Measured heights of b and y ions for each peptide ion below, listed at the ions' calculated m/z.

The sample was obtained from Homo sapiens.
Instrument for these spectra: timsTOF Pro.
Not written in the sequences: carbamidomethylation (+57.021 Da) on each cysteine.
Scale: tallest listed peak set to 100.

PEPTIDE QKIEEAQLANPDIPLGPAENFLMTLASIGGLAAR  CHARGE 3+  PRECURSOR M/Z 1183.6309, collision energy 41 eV
544.32,53 "y6"
628.33,55 "b5"
725.88,71 "b13++"
744.44,85 "y8"
815.47,55 "y9"
1008.03,100 "b19++"
1011.55,25 "b9"
1029.61,61 "y11"
1050.07,96 "y21++"
1106.61,98 "y22++"
1125.59,60 "b10"
1420.80,21 "y14"

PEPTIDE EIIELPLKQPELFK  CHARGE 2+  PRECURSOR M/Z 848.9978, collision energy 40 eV
243.13,88 "b2"
294.18,78 "y2"
356.22,19 "b3"
407.27,21 "y3"
485.26,73 "b4"
598.34,52 "b5"
633.36,48 "y5"
695.40,100 "b6"
761.42,80 "y6"
808.48,54 "b7"
889.51,36 "y7"
1002.60,38 "y8"
1099.65,34 "y9"
1212.74,33 "y10"

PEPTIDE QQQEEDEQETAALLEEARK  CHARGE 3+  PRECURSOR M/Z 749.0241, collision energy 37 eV
429.76,65 "y7++"
465.27,100 "y8++"
500.79,63 "y9++"
632.34,39 "y5"
679.87,58 "y12++"
745.42,32 "y6"
858.50,39 "y7"
929.54,36 "y8"
930.94,61 "y16++"
994.97,65 "y17++"

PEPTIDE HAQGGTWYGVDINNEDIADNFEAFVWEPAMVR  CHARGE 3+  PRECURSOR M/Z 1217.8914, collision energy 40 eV
405.23,50 "y3"
479.71,49 "b9++"
567.79,37 "y9++"
573.32,100 "y5"
702.36,24 "y6"
757.34,48 "b14++"
798.39,29 "y13++"
879.38,42 "b16++"
888.44,46 "y7"
891.42,35 "y15++"
901.40,13 "b8"
935.92,36 "b17++"
958.42,15 "b9"
971.44,46 "b18++"
987.51,10 "y8"
1028.95,22 "b19++"
1057.48,20 "b10"
1070.00,25 "y18++"
1085.97,27 "b20++"
1134.58,37 "y9"
1159.51,28 "b21++"
1205.61,18 "y10"
1224.03,38 "b22++"
1240.58,50 "y21++"
1259.55,25 "b23++"
1334.66,38 "y11"
1382.62,42 "b25++"
1399.64,23 "b13"
1475.66,27 "b26++"
1540.18,21 "b27++"

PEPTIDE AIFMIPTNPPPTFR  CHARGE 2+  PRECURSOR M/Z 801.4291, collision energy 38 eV
332.20,45 "b3"
463.24,25 "b4"
520.29,66 "y4"
576.32,43 "b5"
617.34,56 "y5"
714.39,100 "y6"
828.44,34 "y7"
929.48,19 "y8"
1026.54,63 "y9"
1139.62,15 "y10"
1270.66,13 "y11"